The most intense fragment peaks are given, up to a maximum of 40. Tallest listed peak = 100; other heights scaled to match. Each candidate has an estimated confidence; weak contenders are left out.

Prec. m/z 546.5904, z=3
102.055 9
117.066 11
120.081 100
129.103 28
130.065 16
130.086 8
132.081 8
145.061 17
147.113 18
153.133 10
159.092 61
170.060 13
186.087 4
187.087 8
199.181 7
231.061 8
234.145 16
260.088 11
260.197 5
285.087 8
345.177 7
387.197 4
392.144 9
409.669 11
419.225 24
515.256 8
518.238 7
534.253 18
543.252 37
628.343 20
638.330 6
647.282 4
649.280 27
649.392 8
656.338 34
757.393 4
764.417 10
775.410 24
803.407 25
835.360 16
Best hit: EARGELFWDDGQSK
Match probability: 99%
PTMs: none; Molecular formula: C71H104N20O25; Error: +0.7 ppm; Matched intensity: 76%; Protein: Sucrase-isomaltase, intestinal (Mgam, A0A571BF69); Protein's organism: Mus musculus; Residues whose order the peaks leave open: E1-E5, G11-Q12
Peak identities:
- y1, 147.113
- y2, 234.145
- y4, 419.225
- y5, 534.253
- y6, 649.280
- y7, 835.360
- b5, 543.252
- b6, 656.338
- b7, 803.407
- y1-H2O, 129.103
- y1-NH3, 130.086
- y3-NH3, 345.177
- y7-NH3++, 409.669
- b6-H2O, 638.330
- a1, 102.055
- a5, 515.256
- a6, 628.343
- a7, 775.410
- internal-GQ, 186.087
- internal-DD, 231.061
- imm(F), 120.081
- imm(W), 159.092

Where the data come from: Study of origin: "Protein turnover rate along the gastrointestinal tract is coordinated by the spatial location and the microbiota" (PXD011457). Source organism: Mus musculus. Epithelial cells were lysed in boiling SDS buffer, digested with LysC by FASP and fractionated by SAX into pH fractions. Mucus samples were prepared by FASP with guanidinium chloride. Analysis was by nanoLC-MS/MS on a Q Exactive. Sample details: treatment: germ-free. Spectra were acquired by HCD fragmentation.